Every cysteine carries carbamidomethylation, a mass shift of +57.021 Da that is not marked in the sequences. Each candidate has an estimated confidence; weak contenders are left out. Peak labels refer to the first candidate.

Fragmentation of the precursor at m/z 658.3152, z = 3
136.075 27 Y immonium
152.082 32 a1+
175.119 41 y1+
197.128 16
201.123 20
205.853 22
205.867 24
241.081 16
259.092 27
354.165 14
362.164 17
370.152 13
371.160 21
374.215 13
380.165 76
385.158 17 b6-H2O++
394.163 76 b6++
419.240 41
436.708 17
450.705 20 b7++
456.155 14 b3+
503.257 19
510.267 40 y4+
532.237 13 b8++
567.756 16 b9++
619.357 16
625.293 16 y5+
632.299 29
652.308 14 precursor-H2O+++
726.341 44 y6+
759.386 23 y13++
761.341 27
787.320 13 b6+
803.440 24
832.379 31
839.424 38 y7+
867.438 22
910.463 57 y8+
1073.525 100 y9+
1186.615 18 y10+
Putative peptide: (+42.01)-HEM(+15.99)PPHIYAITDTAYR
Reliability: 0.70

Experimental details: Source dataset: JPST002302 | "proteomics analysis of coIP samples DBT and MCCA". Derived from Mus musculus. Sample details: treatment: IgG control pull-down. Protease: trypsin. MS instrument: Q Exactive | fragmentation: HCD.